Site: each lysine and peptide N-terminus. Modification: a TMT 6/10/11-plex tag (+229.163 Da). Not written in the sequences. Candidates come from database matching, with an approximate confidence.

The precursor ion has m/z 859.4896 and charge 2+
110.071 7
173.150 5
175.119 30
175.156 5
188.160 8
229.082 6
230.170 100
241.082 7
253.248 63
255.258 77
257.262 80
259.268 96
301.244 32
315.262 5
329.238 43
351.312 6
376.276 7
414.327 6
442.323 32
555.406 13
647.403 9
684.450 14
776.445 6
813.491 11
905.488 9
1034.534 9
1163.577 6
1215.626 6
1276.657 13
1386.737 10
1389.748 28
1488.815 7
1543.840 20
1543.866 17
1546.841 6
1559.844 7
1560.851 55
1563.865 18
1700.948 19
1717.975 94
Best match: VLLEEQ(+0.98)EKDR - 99%
Modified residues: deamidation on Q6
Molecular formula: C69[13C]8H130N16[15N]2O25
Theoretical neutral mass: 1716.9664 Da
Cleavages seen: 8 of 9
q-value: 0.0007
Measured neutral mass: 1716.965 Da
Ions assigned:
* 175.119 = y1
* 230.170 = tag ion
* 301.244 = a1
* 329.238 = b1
* 414.327 = a2
* 442.323 = b2
* 555.406 = b3
* 647.403 = y3
* 684.450 = b4
* 776.445 = y4
* 813.491 = b5
* 905.488 = y5
* 1034.534 = y6
* 1163.577 = y7
* 1276.657 = y8
* 1389.748 = y9
* 1543.866 = b9
* 1717.975 = precursor

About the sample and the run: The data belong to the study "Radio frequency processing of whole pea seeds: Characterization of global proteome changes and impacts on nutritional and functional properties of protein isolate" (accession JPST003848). The sample was obtained from Lathyrus oleraceus subsp. oleraceus. Experimental condition: material: seed protein isolate. Digestion of the proteins employed trypsin. The experiment used Q Exactive as its mass spectrometer.